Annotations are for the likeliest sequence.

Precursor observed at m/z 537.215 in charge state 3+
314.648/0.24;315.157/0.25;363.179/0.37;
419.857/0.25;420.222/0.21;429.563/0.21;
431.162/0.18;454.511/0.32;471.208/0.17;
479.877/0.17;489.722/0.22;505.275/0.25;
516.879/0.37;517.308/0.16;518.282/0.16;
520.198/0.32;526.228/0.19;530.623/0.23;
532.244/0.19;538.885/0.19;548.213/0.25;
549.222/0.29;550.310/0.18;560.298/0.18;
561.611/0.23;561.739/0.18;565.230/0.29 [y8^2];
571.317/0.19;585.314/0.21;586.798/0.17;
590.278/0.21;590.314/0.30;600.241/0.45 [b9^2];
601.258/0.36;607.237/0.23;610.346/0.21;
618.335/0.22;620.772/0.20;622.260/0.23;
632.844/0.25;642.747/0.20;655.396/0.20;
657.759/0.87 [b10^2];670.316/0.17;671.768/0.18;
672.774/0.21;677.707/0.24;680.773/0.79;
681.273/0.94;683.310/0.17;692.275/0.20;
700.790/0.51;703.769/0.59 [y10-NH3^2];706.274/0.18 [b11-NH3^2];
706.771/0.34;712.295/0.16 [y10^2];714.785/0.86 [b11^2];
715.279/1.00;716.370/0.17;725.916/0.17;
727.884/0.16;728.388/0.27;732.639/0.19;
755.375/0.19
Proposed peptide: GEFFHEHWEDNY (confidence 0.90)
Formula: C75H88N18O23 | Monoisotopic mass: 1608.6270 Da | Bonds covered: 5 of 11 | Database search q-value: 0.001 | Order taken from the database: G1-E2, H5-E9

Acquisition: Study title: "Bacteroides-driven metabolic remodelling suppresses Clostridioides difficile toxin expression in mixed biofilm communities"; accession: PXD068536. Organism of origin: Phocaeicola dorei CL02T00C15. The sample: strain: CL02T00C15; medium: SAB+ broth. The digestion used trypsin. Spectrometer: timsTOF Pro.